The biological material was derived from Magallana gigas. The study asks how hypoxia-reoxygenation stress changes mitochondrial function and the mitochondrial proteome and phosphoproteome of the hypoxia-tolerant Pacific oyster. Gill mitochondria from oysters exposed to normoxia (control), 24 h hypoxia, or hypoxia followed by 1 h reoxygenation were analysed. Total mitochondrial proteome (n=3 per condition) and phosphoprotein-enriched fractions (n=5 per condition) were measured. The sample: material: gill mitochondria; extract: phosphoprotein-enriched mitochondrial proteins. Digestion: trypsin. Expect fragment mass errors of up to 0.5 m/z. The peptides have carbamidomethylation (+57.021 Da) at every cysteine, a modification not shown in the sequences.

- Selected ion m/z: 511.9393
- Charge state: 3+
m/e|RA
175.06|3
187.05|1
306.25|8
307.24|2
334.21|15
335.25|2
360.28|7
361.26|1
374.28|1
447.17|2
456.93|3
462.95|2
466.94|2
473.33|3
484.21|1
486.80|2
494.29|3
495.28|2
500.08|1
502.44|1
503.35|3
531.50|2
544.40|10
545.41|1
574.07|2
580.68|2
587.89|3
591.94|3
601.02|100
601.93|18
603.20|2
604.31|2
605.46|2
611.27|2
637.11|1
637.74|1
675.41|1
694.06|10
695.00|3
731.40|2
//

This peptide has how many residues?
Peptide length = 12 residues.

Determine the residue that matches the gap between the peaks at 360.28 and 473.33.
Here the gap is 113.05, a match for leucine or isoleucine (L/I) with its residue mass of 113.08.

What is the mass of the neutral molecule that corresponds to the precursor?
Applying (m/z − 1.00728) × 3 yields 1532.796 Da.

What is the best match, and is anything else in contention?
#1 FWLDKIEELGQR (99%)

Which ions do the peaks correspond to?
[(175.06, "y1"), (306.25, "a2"), (334.21, "b2"), (360.28, "y3"), (361.26, "y3 isotope"), (466.94, "b7++"), (473.33, "y4"), (544.40, "y9++"), (587.89, "b9++"), (591.94, "y10-H2O++"), (601.02, "y10++"), (694.06, "y11++")]

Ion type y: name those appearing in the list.
y1, y3, y4, y9, y10 and y11.